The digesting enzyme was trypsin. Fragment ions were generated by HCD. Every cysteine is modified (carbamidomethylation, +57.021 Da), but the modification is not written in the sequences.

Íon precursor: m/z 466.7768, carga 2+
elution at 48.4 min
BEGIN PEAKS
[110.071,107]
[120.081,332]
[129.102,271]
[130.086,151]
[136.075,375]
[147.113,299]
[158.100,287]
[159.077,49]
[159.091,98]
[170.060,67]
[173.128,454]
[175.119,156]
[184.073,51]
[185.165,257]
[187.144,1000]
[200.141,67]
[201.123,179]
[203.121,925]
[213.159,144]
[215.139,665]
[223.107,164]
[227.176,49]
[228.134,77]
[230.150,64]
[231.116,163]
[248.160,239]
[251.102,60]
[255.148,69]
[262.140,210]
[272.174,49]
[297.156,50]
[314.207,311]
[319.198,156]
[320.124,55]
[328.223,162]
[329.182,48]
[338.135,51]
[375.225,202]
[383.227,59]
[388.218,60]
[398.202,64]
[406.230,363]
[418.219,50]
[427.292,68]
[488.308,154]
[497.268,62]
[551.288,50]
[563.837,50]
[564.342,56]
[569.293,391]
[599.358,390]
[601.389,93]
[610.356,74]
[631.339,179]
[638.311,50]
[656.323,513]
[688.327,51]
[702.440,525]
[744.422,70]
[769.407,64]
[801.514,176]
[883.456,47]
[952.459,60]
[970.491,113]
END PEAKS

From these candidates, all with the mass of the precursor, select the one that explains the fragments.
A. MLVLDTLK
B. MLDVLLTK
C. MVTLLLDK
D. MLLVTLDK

C fits best. The counts of b and y ions that match are 2 for A, 3 for B, 8 for C and 4 for D.

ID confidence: 99%
Peak assignments:
- y_1-H2O, 129.102
- y_1-NH3, 130.086
- y_1, 147.113
- a_2, 203.121
- b_2, 231.116
- y_2, 262.140
- internal VTL, 314.207
- internal TLL, 328.223
- y_3, 375.225
- internal VTLL, 427.292
- y_4, 488.308
- y_5, 601.389
- y_6, 702.440
- y_7, 801.514